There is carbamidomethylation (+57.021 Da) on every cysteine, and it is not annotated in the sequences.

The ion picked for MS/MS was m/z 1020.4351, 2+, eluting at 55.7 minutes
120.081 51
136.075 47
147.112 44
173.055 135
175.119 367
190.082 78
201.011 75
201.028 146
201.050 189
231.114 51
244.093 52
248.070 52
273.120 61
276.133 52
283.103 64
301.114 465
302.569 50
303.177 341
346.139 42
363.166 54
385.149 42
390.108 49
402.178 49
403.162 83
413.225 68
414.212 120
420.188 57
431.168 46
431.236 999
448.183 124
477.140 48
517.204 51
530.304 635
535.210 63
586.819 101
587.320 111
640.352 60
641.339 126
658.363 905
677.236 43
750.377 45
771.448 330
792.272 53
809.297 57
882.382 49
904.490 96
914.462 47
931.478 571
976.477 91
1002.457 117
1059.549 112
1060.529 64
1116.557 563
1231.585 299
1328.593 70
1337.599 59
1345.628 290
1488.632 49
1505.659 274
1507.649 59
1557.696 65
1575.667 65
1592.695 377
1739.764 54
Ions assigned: {"y1+": 175.12, "y2+": 303.18, "y3+": 431.24, "y4+": 530.30, "y5+": 658.36, "y6+": 771.45, "y7+": 931.48, "y9+": 1116.56, "y10+": 1231.59, "y11+": 1345.63, "y12+": 1505.66, "y13+": 1592.70, "y14+": 1739.76, "b2+": 173.06, "b3+": 301.11, "b4+": 448.18, "b5+": 535.21, "y3-H2O+": 413.23, "y3-NH3+": 414.21, "y5-NH3+": 641.34, "y11-NH3+": 1328.59, "y12-NH3+": 1488.63, "y13-NH3+": 1575.67, "b3-H2O+": 283.10, "b5-H2O+": 517.20, "b6-H2O+": 677.24, "a3+": 273.12, "a4+": 420.19, "int DQ": 244.09, "int SC": 248.07, "int QF": 276.13, "int QFS": 363.17, "int CND": 390.11, "int QCI": 402.18, "int SCND": 477.14, "imm(F)": 120.08}
Matches:
1. GDQFSCNDGQCIQVQQR (99%)
Modifications: only the fixed ones
Precursor error: -1.4 ppm
Share of listed intensity explained: 79%
Bonds covered: 14 of 16
Taxon: Tenebrio molitor
Measured neutral mass: 2038.856 Da

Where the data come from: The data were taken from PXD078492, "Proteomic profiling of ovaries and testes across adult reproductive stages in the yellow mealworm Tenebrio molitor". In terms of species, the sample is from Tenebrio molitor. Conditions of this sample: material: ovary; time: 1 days post-eclosion. The digest was prepared with trypsin. How were the spectra acquired? On Q Exactive HF, using HCD.